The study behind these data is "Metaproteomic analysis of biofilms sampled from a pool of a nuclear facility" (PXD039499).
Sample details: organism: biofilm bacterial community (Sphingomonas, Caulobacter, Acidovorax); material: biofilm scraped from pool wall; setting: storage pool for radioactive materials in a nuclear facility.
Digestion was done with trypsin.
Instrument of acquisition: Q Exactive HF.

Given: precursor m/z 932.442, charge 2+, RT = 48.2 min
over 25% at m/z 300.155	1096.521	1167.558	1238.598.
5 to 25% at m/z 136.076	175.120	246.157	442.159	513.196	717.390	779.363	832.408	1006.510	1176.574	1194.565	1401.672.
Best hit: IADYYAAYTDTAGIEAR (99%)
Modifications: none; Elemental formula: C83H122N20O29; Matched intensity: 85%; Bond coverage: 9 of 16; Neutral mass: 1862.869 Da
Fragment assignments:
- y12, 1238.598
- y11, 1167.558
- y10, 1096.521
- b3, 300.155
- y13, 1401.672
- imm. Y, 136.076
- y7, 717.390
- y2, 246.157
- y8, 832.408
- internal-ADYY, 513.196
- internal-DYY, 442.159
- y1, 175.120